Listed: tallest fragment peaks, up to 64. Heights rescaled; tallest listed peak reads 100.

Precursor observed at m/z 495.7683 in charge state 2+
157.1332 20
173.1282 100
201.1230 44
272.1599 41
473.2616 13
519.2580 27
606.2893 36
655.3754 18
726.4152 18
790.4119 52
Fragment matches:
ion	m/z
a2	173.13
b2	201.12
b3	272.16
y4	519.26
y5	606.29
y6-CH4SO	655.38
y7-CH4SO	726.42
y7	790.41
Suggested sequence: SIAISPQM(ox)K (confidence 99%)
Modifications: oxidation on M8
Monoisotopic mass: 989.5216 Da
Error: +0.5 ppm
Matched intensity: 91%
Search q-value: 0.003
Measured neutral mass: 989.522 Da
Order taken from the database: S1-I2, P6-K9

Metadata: Recorded for this sample: material: biological traces on historical clothing; extract: SDS-PAGE single band, trypsin digest. Proteolysis was carried out with trypsin. Spectra from Orbitrap Astral.